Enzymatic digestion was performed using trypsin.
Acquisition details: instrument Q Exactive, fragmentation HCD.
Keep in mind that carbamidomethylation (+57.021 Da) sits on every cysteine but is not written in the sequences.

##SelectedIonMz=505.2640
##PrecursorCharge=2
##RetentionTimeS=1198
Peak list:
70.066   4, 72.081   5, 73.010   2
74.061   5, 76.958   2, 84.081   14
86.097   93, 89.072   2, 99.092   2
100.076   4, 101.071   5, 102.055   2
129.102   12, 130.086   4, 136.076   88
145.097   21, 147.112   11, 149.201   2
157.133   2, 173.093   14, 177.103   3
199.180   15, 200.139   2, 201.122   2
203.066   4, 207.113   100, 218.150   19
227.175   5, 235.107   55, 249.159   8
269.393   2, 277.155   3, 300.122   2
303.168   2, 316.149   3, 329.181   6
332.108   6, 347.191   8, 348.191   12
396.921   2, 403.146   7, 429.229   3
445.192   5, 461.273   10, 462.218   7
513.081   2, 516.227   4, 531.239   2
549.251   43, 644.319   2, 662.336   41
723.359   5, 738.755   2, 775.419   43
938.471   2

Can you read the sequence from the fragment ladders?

Precursor: m/z 505.2640; charge: 2+; neutral mass: 1008.513 Da.

y ions read from the C-terminal end; the starting point is water plus a proton (19.018):
y1 147.112: +128.094 = K
y2 218.150: +71.038 = A
y3 347.191: +129.041 = E
y4 462.218: +115.027 = D
y5 549.251: +87.033 = S
y6 662.336: +113.085 = L/I
y7 775.419: +113.083 = L/I
y8 938.471: +163.052 = Y
Going from the last y ion to the whole peptide (MH+): 71.05 = A

The b series is read from the N-terminus and starts from a proton (1.007):
b2 235.107: +234.100 = possibly A + Y, or F + S, or H + P
b3 348.191: +113.084 = L/I
b4 461.273: +113.082 = L/I

Assigned peptide AYLISDEAK, theoretical mass 1008.513 Da. The steps do not tell L from I, so the letters chosen there are not shown by the ladders.

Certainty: very strong
Labelled peaks: 207.11 is a(2), 86.10 is imm(L/I), 136.08 is imm(Y), 235.11 is b(2), 775.42 is y(7), 549.25 is y(5), 662.34 is y(6), 218.15 is y(2), 199.18 is internal LI-CO, 84.08 is imm(K-NH3), 129.10 is y(1)-H2O, 348.19 is b(3), 147.11 is y(1), 461.27 is b(4), 249.16 is internal YL-CO, 347.19 is y(3), 403.15 is internal SDEA, 462.22 is y(4), 329.18 is y(3)-H2O, 332.11 is internal SDE, 445.19 is y(4)-NH3, 227.18 is internal LI, 130.09 is y(1)-NH3, 203.07 is internal SD, 277.16 is internal YL, 316.15 is internal ISD, 644.32 is y(6)-H2O, 200.14 is y(2)-H2O, 531.24 is y(5)-H2O, 938.47 is y(8), 201.12 is y(2)-NH3, 102.06 is imm(E)